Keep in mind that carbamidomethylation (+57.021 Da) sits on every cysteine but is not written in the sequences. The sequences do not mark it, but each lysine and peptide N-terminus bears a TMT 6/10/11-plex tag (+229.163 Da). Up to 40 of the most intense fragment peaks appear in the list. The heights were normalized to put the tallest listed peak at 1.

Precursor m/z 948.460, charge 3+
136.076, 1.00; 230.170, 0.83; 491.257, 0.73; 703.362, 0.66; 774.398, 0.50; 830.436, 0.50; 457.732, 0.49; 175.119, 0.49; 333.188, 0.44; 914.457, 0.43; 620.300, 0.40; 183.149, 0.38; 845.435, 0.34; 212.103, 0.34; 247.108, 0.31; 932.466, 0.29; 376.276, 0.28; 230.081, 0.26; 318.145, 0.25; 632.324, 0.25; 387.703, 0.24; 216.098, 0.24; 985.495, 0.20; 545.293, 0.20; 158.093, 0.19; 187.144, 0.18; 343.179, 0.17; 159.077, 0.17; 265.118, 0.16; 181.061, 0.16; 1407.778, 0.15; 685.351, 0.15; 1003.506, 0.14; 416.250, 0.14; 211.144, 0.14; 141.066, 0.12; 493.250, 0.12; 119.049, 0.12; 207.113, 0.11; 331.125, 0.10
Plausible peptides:
1. WESAAASAYTISQDDSTPIEGTGTR (confidence 0.99)
Mods: only the fixed ones | Calculated mass: 2842.3460 Da | Cleavages seen: 13 of 24 | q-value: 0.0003 | Precursor neutral mass: 2842.358 Da | Order not fixed by the main ion series: Y9-T17, P18-I19, G21-T22, G23-T24
Ions assigned:
136.076, 1.00 "imm. Y"; 230.170, 0.83 "tag ion"; 491.257, 0.73 "y5"; 703.362, 0.66 "b4"; 774.398, 0.50 "b5"; 830.436, 0.50 "y8"; 457.732, 0.49 "y9-NH3++"; 175.119, 0.49 "y1"; 333.188, 0.44 "y3"; 914.457, 0.43 "b7-H2O"; 620.300, 0.40 "y6"; 183.149, 0.38 "internal PI-CO"; 845.435, 0.34 "b6"; 212.103, 0.34 "?"; 247.108, 0.31 "internal YT-H2O"; 932.466, 0.29 "b7"; 376.276, 0.28 "?"; 230.081, 0.26 "?"; 318.145, 0.25 "?"; 632.324, 0.25 "b3"; 387.703, 0.24 "?"; 216.098, 0.24 "internal SQ"; 985.495, 0.20 "b8-H2O"; 545.293, 0.20 "b2"; 158.093, 0.19 "y1-NH3"; 187.144, 0.18 "?"; 343.179, 0.17 "?"; 159.077, 0.17 "internal SA"; 265.118, 0.16 "internal YT"; 181.061, 0.16 "?"; 1407.778, 0.15 "?"; 685.351, 0.15 "b4-H2O"; 1003.506, 0.14 "b8"; 416.250, 0.14 "b1"; 211.144, 0.14 "internal PI"; 141.066, 0.12 "internal SA-H2O"; 493.250, 0.12 "?"; 119.049, 0.12 "?"; 207.113, 0.11 "?"; 331.125, 0.10 "internal SQD"

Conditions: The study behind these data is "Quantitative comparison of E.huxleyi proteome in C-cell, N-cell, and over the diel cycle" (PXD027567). The material is from Emiliania huxleyi. Cleaved with trypsin. Instrument = Q Exactive HF; fragmentation = HCD.